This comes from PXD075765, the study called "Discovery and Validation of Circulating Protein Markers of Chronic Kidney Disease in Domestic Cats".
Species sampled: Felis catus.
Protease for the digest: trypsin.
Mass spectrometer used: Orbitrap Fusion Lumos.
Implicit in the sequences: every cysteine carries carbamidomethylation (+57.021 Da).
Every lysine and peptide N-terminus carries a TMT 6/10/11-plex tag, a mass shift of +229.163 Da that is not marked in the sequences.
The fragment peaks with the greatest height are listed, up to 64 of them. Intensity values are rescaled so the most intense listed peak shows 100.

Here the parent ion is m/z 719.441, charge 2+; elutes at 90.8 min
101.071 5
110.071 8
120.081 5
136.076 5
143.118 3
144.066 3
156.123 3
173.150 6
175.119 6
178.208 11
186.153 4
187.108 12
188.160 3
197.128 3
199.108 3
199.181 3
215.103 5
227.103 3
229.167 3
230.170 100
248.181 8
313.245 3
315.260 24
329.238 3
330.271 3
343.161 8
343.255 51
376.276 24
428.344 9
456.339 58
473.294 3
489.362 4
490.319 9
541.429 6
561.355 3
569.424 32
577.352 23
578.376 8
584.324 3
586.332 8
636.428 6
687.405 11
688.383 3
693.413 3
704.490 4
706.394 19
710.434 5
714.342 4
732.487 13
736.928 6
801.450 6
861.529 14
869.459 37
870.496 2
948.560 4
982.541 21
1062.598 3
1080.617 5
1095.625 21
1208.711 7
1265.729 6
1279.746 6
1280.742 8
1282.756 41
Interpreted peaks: {"y1 +K": 376.276, "y2 +N": 490.319, "y3 +S": 577.352, "y4 +E": 706.394, "y5 +Y": 869.459, "y6 +I": 982.541, "y7 +L": 1095.625, "b1 +L": 343.255, "b2 +L": 456.339, "b3 +I": 569.424, "b4 +Y": 732.487, "b5 +E": 861.529, "b6 +S": 948.560, "b7 +N": 1062.598, "y2-NH3": 473.294, "y4-H2O": 688.383, "a1": 315.260, "a2": 428.344, "a3": 541.429, "a4": 704.490, "parent-H2O(2+)": 710.434, "imm Y": 136.076, "intact tag": 230.170}
Best hit: LLIYESNK (55%); or LLIYENSK (20%)
These differ by one swap of neighbours.
Precursor neutral mass: 1436.867 Da